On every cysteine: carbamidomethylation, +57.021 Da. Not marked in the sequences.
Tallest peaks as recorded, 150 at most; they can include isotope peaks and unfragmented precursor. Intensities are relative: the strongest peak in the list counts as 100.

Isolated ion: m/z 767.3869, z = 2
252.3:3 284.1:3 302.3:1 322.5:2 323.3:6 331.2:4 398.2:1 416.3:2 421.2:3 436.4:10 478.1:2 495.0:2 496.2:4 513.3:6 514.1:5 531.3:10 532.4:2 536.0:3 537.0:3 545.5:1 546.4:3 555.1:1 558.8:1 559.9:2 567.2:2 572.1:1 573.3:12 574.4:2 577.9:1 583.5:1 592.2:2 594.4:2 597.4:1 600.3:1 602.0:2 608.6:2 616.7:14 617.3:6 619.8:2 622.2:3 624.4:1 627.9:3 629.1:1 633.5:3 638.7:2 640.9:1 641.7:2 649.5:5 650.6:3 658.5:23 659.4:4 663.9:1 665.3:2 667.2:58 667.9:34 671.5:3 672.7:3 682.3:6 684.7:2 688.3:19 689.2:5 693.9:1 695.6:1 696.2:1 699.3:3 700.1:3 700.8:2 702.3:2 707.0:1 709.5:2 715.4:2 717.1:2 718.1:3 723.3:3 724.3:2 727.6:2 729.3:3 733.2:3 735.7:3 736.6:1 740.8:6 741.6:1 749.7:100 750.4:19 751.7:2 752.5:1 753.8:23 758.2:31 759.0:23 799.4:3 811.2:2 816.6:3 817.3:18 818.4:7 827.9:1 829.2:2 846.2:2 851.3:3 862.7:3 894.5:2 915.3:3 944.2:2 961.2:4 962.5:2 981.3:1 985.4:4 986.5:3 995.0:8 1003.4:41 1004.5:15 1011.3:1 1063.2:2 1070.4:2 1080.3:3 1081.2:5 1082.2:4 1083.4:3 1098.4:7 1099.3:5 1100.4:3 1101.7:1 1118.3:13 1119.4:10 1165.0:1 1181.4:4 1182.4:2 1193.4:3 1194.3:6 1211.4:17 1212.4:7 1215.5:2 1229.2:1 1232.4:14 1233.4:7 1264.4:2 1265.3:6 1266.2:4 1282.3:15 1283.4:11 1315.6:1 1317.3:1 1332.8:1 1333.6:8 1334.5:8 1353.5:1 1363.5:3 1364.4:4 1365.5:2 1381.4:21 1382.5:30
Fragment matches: b3-H2O = 284.1, y3 = 323.3, y4 = 436.4, b5-H2O = 513.3, b5 = 531.3, b5 13C = 532.4, y5 = 573.3, y5 13C = 574.4, y10 2+ = 616.7, y11-H2O 2+ = 658.5, y11 2+ = 667.2, y6 = 688.3, b6-H2O = 699.3, precursor-H2O 2+ = 758.2, y7-H2O = 799.4, y7 = 817.3, b7-NH3 = 829.2, b7 = 846.2, b8 = 961.2, y8-H2O = 985.4, y8 = 1003.4, y8 13C = 1004.5, b9-H2O = 1080.3, b9 = 1098.4, b9 13C = 1099.3, y9 = 1118.3, y9 13C = 1119.4, b10-H2O = 1193.4, b10-NH3 = 1194.3, b10 = 1211.4, b10 13C = 1212.4, y10 = 1232.4, y10 13C = 1233.4, b11-H2O = 1264.4, b11 = 1282.3, b11 13C = 1283.4, y11 = 1333.6, y11 13C = 1334.5, b12-H2O = 1363.5, b12-NH3 = 1364.4, b12-NH3 13C = 1365.5, b12 = 1381.4
Proposed peptides:
1. SLTNDWEDHLAVK(+6) - confident
PTMs: a heavy SILAC label on K13
Elemental formula: C61[13C]6H102N18O23
Mass error: +1.7 ppm
Bond coverage: 11 of 12
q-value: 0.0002
From protein: Heat shock protein HSP 90-beta (Hsp90ab1, P11499)
Location: 307-319
Neutral mass: 1532.759 Da

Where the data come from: Species of origin: Mus musculus. Conditions of this sample: strain: TtT/GF; material: cultured cells; silac mix: vehicle (light) and SB431542 TGFβ receptor I inhibitor (heavy); fraction: fraction 4. The proteins had been digested by trypsin. For these measurements the instrument was LTQ Orbitrap. Fragment m/z values are accurate only to about 0.5.